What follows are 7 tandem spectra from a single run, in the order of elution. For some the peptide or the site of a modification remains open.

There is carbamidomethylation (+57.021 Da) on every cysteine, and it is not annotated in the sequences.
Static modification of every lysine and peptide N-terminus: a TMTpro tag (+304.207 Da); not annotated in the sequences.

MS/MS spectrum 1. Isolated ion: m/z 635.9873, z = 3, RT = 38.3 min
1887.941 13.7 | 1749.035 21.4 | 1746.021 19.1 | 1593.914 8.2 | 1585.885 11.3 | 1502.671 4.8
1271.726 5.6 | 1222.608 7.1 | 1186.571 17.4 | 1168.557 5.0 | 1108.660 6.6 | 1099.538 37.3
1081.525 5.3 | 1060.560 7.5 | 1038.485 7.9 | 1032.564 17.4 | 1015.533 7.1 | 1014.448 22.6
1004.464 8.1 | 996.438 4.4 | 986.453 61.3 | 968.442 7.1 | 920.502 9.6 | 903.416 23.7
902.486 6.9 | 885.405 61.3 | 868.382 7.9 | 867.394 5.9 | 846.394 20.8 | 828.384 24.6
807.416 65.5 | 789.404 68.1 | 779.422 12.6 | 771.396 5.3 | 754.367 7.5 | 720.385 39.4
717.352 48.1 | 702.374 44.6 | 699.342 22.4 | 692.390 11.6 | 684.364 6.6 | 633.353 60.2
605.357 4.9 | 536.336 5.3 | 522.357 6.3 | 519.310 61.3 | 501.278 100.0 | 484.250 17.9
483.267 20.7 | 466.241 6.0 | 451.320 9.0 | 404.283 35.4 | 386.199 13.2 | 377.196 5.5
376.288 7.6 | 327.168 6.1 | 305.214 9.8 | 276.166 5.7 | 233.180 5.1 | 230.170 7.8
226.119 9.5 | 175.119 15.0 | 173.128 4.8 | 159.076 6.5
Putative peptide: VDNSSLTGE(-h2o)SEPQTR
Match confidence: 40%
Competing matches: VDNSSLT(-h2o)GESEPQTR (20%); VDNSSLTGES(-h2o)EPQTR (5%)
Marked peaks, taking the likeliest candidate:
mz,ion
159.08,int TG
175.12,y1
226.12,int PQ
276.17,y2
305.21,cleaved tag
327.17,int PQT
376.29,a1
404.28,b1
483.27,y4-H2O
484.25,y4-NH3
501.28,y4
519.31,b2
605.36,a3
633.35,b3
692.39,a4
699.34,y6-H2O
702.37,b4-H2O
717.35,y6
720.39,b4
779.42,a5
789.40,b5-H2O
807.42,b5
828.38,y7
867.39,y8-H2O
868.38,y8-NH3
885.41,y8
902.49,b6-H2O
920.50,b6
968.44,y9-H2O
986.45,y9
1060.56,b8-H2O
1081.53,y10-H2O
1099.54,y10
1168.56,y11-H2O
1186.57,y11
1502.67,y14

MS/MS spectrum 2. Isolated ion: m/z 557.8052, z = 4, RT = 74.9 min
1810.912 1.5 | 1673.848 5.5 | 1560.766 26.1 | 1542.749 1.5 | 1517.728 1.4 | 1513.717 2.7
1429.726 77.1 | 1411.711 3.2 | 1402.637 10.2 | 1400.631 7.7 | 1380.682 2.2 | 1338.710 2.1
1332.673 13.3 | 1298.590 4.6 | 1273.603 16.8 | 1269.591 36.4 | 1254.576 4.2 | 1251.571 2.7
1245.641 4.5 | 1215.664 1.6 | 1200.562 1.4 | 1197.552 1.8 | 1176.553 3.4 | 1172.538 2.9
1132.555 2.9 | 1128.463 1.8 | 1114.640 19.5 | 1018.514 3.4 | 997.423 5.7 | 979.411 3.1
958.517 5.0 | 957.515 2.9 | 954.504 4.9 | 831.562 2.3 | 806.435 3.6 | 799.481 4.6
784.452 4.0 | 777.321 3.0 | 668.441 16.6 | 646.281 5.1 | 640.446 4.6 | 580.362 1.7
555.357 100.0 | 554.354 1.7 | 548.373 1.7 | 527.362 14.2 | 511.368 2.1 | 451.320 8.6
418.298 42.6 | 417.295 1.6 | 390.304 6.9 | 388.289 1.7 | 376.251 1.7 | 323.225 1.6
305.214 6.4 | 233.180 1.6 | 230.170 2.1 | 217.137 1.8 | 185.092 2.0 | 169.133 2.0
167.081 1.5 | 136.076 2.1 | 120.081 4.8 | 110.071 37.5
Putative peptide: IHIMPSLNPDGFEK, carrying a sodium ion in place of a proton (+21.982 Da) at an undetermined site
Match confidence: 90%
Source protein: Carboxypeptidase E (Cpe, P15087); Location: 151-164
Marked peaks:
mz,ion
110.07,imm. H
120.08,imm. F
167.08,int PS-H2O
185.09,int PS
305.21,cleaved tag
390.30,a1
418.30,b1
451.32,y1
527.36,a2
555.36,b2
580.36,y2
640.45,a3
646.28,int PSLNPD(na)
668.44,b3
784.45,y4
799.48,b4
1018.51,y6
1132.56,y7
1245.64,y8
1332.67,y9
1411.71,y10-H2O
1429.73,y10
1542.75,y11-H2O
1560.77,y11
1673.85,y12
1810.91,y13

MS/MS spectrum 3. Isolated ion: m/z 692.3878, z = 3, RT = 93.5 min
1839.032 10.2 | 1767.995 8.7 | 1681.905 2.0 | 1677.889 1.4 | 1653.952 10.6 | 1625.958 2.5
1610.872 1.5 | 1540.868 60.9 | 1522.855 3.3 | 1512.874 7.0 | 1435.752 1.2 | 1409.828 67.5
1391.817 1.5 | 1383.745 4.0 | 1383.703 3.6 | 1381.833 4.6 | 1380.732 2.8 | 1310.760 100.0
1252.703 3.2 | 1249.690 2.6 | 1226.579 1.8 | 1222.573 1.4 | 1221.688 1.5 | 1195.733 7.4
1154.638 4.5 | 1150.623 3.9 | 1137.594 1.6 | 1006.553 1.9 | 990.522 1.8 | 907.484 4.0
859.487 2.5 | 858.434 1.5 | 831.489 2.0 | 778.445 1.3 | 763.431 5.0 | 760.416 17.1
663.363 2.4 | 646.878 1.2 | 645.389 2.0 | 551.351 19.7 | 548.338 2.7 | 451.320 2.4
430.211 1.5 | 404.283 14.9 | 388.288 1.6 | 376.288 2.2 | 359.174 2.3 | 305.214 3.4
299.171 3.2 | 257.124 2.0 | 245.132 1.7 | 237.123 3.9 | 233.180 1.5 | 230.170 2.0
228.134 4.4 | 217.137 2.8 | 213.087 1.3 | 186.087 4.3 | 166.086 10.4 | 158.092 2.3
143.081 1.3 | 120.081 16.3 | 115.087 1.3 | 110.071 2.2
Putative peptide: VFPDKDVMLNAAF
Match confidence: 99%
Error: -0.1 ppm; Matched intensity: 88%; Source protein: Delta(3,5)-Delta(2,4)-dienoyl-CoA isomerase, mitochondrial (Ech1, Q62651); Location: 245-257
Marked peaks:
mz,ion
115.09,int AA-CO
120.08,imm. F
143.08,int AA
158.09,int NA-CO
166.09,y1
186.09,int NA
213.09,int PD
217.14,int ML-CO
228.13,int LN
237.12,y2
245.13,int ML
257.12,int NAA
299.17,int LNA
305.21,cleaved tag
359.17,int MLN
376.29,a1
404.28,b1
430.21,int MLNA
548.34,int DK
551.35,b2
645.39,int PDK
646.88,b6-H2O²⁺
663.36,int DKD
760.42,int PDKD
763.43,b4
778.45,int KDVM
859.49,int PDKDV
990.52,int PDKDVM
1195.73,b5
1310.76,b6
1381.83,a7
1391.82,b7-H2O
1409.83,b7
1512.87,a8
1522.86,b8-H2O
1540.87,b8
1625.96,a9
1653.95,b9
1768.00,b10
1839.03,b11

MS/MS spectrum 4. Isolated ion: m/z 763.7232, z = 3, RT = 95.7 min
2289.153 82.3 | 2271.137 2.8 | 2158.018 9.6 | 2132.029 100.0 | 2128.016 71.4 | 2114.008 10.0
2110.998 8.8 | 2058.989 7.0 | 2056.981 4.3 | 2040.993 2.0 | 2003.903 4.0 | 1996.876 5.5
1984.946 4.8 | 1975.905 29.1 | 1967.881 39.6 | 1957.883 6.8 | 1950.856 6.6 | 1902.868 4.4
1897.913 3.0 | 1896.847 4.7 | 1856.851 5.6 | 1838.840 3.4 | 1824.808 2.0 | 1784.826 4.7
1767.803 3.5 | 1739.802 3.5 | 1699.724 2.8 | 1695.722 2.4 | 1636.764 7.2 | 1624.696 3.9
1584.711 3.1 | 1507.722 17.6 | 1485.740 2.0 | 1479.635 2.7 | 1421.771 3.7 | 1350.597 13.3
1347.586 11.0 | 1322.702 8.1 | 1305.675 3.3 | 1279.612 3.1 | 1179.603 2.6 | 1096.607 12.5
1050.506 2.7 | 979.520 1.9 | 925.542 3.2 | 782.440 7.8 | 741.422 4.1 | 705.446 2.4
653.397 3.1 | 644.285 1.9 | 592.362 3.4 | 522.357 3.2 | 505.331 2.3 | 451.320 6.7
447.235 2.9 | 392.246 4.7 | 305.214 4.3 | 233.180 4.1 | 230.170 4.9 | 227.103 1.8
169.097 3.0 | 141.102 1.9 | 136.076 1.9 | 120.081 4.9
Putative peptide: SLSLCNMFLDEMAK + a sodium ion in place of a proton (+21.982 Da) (site open)
Match confidence: 40%
Marked peaks:
mz,ion
120.08,imm. F
305.21,cleaved tag
392.25,b1
451.32,y1
505.33,b2
522.36,y2
592.36,b3
653.40,y3
705.45,b4
782.44,y4
979.52,b6
1179.60,y7
1507.72,b10
1584.71,y10
1636.76,b11
1739.80,a12
1767.80,b12
1784.83,y12
1838.84,b13
1897.91,y13
2289.15,p

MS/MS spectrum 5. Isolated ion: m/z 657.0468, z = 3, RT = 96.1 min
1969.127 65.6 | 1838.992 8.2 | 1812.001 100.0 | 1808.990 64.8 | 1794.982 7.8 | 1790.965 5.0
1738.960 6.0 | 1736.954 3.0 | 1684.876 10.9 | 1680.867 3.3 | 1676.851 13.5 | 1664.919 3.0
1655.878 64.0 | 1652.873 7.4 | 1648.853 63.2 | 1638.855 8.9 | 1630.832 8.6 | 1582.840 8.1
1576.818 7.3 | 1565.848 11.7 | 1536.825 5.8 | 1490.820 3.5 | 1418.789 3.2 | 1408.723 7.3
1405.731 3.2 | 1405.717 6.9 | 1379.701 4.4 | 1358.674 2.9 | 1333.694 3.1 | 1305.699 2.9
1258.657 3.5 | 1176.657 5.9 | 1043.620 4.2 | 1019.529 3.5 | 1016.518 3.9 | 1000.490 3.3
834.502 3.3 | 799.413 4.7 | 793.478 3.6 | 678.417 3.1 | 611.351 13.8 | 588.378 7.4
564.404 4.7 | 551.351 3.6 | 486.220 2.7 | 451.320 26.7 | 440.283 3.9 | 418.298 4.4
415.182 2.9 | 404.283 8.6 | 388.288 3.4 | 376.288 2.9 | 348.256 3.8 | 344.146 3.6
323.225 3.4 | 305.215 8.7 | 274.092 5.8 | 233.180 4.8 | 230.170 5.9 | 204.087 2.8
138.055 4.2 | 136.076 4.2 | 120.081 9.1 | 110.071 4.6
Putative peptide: VFLENVETFIK with a sodium ion in place of a proton (+21.982 Da); the site is not settled
Match confidence: 40%
Marked peaks:
mz,ion
120.08,imm. F
305.22,cleaved tag
376.29,a1
404.28,b1
451.32,y1
551.35,b2
564.40,y2
793.48,b4
1176.66,y7
1258.66,b8
1305.70,y8
1405.73,b9
1418.79,y9
1565.85,y10
1969.13,p

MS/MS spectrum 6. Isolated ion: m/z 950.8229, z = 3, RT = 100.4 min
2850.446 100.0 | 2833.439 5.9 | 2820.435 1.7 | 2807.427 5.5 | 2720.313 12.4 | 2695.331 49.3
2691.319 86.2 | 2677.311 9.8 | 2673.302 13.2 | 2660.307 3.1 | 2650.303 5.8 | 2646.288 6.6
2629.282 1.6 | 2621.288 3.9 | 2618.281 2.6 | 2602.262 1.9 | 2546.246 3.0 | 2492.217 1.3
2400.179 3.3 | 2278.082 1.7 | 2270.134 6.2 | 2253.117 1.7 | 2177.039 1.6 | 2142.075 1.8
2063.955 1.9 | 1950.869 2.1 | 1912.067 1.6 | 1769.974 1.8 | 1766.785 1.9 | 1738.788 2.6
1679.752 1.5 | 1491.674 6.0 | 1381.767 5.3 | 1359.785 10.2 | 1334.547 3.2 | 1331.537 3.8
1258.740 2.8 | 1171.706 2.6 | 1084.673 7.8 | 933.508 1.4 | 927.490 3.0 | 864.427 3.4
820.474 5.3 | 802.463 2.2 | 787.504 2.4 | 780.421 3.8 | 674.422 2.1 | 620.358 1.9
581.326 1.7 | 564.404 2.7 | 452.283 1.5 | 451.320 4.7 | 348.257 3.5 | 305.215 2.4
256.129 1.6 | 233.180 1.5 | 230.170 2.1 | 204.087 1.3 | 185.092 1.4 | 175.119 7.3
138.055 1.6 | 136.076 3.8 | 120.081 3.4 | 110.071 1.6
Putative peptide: FEQAFYTYDTSSPSILTLTAIR + a sodium ion in place of a proton (+21.982 Da) (site open)
Match confidence: 90%
Source protein: Nodal modulator 1 (Nomo1, D3ZSA9); Location: 636-657
Marked peaks:
mz,ion
120.08,imm. F
136.08,imm. Y
175.12,y1
305.22,cleaved tag
452.28,b1
581.33,b2
674.42,y6
780.42,b4
787.50,y7
927.49,b5
1084.67,y10
1171.71,y11
1258.74,y12
1359.79,y13
1491.67,b9
1679.75,b11
1738.79,a12
1766.79,b12
1950.87,b14
2063.96,b15
2142.08,y19
2177.04,b16
2253.12,y20-NH3
2270.13,y20
2278.08,b17
2492.22,b19
2546.25,b20-NH3
2850.45,p

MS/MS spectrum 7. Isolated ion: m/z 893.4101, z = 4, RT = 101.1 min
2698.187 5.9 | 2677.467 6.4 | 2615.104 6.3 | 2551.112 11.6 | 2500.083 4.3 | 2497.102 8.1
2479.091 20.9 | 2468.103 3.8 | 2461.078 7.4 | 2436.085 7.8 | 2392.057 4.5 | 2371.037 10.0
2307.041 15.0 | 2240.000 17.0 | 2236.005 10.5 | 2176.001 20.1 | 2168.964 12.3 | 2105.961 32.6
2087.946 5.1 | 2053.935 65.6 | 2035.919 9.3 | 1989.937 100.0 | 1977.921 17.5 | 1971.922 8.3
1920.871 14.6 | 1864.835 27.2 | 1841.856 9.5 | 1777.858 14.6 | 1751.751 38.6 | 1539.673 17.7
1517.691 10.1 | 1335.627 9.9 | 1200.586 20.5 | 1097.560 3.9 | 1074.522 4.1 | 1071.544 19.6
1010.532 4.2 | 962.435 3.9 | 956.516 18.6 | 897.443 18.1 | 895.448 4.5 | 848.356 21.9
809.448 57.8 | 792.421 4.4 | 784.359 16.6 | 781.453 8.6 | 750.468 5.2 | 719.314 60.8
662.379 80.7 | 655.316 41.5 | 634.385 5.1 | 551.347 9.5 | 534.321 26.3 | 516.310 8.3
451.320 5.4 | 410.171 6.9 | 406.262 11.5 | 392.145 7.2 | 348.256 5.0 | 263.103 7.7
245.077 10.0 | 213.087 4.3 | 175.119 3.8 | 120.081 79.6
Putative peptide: unidentified

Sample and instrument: Sample species: Rattus norvegicus. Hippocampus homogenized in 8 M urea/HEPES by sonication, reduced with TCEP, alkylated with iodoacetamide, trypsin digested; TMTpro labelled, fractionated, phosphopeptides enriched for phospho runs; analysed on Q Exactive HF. Digestion: trypsin. Instrument used: Q Exactive HF.